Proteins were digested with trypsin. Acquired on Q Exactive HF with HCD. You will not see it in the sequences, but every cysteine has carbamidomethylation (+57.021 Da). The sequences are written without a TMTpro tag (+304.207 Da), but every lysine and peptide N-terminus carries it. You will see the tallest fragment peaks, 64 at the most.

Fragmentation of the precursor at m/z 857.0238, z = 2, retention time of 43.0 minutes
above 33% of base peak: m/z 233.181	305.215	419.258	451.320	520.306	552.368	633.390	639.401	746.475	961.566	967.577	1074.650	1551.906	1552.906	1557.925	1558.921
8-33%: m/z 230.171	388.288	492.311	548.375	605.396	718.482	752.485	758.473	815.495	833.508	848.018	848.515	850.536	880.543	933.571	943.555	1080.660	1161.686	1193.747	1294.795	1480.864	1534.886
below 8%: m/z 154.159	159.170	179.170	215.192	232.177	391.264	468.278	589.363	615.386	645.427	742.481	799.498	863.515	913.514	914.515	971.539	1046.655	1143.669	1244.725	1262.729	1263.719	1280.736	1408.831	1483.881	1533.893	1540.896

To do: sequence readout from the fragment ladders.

Given a precursor m/z of 857.0238 and a charge of 2+, the neutral mass equals 1712.033 Da.

y ions in order from the C-terminus, measured from water plus a proton (19.018):
y1 451.320: +432.302 = K(+304.21)
y2 552.368: +101.048 = T
y3 639.401: +87.033 = S
y4 752.485: +113.084 = L/I
y5 880.543: +128.058 = Q
y6 967.577: +87.034 = S
y7 1080.660: +113.083 = L/I
y8 1193.747: +113.087 = L/I
y9 1294.795: +101.048 = T
Step from the final y ion to the whole peptide (MH+): 418.25 = N with the terminal +304.21

b-ion series, N-terminus onward, starting at 1.007 (a proton):
b1 419.258: +418.251 = N with the terminal +304.21
b2 520.306: +101.048 = T
b3 633.390: +113.084 = L/I
b4 746.475: +113.085 = L/I
b5 833.508: +87.033 = S
b6 961.566: +128.058 = Q
b7 1074.650: +113.084 = L/I
b8 1161.686: +87.036 = S
b9 1262.729: +101.043 = T
From the end of the b ladder to the whole peptide (MH+, less water): 432.30 = K(+304.21)

Record: peptide NTLLSQISTK, matched; mass 1712.033 Da, calculated. The steps do not tell L from I, so the letters chosen there are not shown by the ladders.

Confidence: very high, 99%
Fragment ions: 305.215 -> cleaved tag | 391.264 -> a1 | 419.258 -> b1 | 451.320 -> y1 | 492.311 -> a2 | 520.306 -> b2 | 552.368 -> y2 | 605.396 -> a3 | 633.390 -> b3 | 639.401 -> y3 | 718.482 -> a4 | 746.475 -> b4 | 752.485 -> y4 | 815.495 -> b5-H2O | 833.508 -> b5 | 848.018 -> parent-H2O 2+ | 848.515 -> parent-NH3 2+ | 863.515 -> y5-NH3 | 880.543 -> y5 | 933.571 -> a6 | 943.555 -> b6-H2O | 961.566 -> b6 | 967.577 -> y6 | 1046.655 -> a7 | 1074.650 -> b7 | 1080.660 -> y7 | 1143.669 -> b8-H2O | 1161.686 -> b8 | 1193.747 -> y8 | 1244.725 -> b9-H2O | 1262.729 -> b9 | 1294.795 -> y9